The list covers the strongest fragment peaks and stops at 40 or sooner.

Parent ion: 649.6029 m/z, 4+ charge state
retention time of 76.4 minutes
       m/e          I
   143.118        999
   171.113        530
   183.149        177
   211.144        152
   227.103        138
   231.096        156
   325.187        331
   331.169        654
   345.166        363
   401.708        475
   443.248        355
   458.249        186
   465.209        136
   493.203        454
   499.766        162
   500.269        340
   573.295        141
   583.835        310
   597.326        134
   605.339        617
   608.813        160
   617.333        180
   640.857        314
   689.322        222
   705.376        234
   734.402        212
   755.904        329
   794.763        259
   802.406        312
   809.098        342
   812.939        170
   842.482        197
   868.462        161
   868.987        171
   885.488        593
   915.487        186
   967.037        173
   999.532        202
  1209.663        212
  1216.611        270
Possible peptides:
- VAPDEHPILLTEAPLNPKIN(deam)REK, probability 60%
Peak labels:
a2	143.118
b2	171.113
y10^2	605.339
y11^2	640.857
y12^2	705.376
y13^2	755.904
y21^3	809.098
y15^2	868.987

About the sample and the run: Organism(s): Homo sapiens. Sample conditions: material: UPS1 protein standard spike-in; dose: 600 fmol UPS1; method: Q Exactive shotgun LC-MS/MS. The proteins were cleaved with trypsin. Method used for fragmentation: HCD.